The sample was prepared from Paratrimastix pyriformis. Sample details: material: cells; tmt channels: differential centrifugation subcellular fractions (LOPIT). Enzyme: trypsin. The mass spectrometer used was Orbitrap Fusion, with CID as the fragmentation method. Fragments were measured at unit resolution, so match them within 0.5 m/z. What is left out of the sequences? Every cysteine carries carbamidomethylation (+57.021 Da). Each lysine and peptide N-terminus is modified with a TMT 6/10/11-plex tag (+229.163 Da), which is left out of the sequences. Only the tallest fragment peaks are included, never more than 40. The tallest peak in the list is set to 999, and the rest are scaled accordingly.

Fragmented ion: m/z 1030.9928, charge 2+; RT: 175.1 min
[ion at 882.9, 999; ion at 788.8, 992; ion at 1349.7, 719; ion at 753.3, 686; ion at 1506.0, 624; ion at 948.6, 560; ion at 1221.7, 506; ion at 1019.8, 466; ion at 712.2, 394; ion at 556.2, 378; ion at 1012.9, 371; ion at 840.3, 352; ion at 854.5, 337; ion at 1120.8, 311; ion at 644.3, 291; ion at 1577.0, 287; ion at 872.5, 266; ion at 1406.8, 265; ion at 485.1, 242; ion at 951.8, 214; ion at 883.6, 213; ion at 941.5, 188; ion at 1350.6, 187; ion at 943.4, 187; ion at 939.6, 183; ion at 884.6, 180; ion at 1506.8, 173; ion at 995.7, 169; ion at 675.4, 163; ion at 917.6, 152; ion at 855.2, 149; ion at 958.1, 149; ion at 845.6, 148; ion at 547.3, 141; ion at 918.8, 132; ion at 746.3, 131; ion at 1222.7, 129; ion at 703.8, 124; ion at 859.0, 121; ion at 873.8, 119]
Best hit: WEVNNFTTGAGVAMGMF
Estimated probability: 99%
Mods: only the fixed ones; Precursor mass error: +0.6 ppm; Intensity explained: 49%; Bond coverage: 9 of 16; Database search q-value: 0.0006; Protein's organism: Paratrimastix pyriformis; Neutral mass: 2059.971 Da; Peptide ends: one end was not made by the enzyme; Residues the ladder does not order: W1-V3, G9-A10, M14-F17
Peak assignments:
[ion at 882.9, 999 n/a; ion at 788.8, 992 n/a; ion at 1349.7, 719 b10; ion at 753.3, 686 n/a; ion at 1506.0, 624 b12; ion at 948.6, 560 n/a; ion at 1221.7, 506 b8; ion at 1019.8, 466 b6; ion at 712.2, 394 y7; ion at 556.2, 378 y5; ion at 1012.9, 371 n/a; ion at 840.3, 352 y9; ion at 854.5, 337 b5-H2O; ion at 1120.8, 311 b7; ion at 644.3, 291 b3; ion at 1577.0, 287 b13; ion at 872.5, 266 b5; ion at 1406.8, 265 b11; ion at 485.1, 242 y4; ion at 951.8, 214 n/a; ion at 883.6, 213 n/a; ion at 941.5, 188 y10; ion at 1350.6, 187 b10 isotope; ion at 943.4, 187 n/a; ion at 939.6, 183 n/a; ion at 884.6, 180 n/a; ion at 1506.8, 173 b12 isotope; ion at 995.7, 169 n/a; ion at 675.4, 163 n/a; ion at 917.6, 152 n/a; ion at 855.2, 149 n/a; ion at 958.1, 149 n/a; ion at 845.6, 148 n/a; ion at 547.3, 141 n/a; ion at 918.8, 132 n/a; ion at 746.3, 131 n/a; ion at 1222.7, 129 b8 isotope; ion at 703.8, 124 n/a; ion at 859.0, 121 n/a; ion at 873.8, 119 n/a]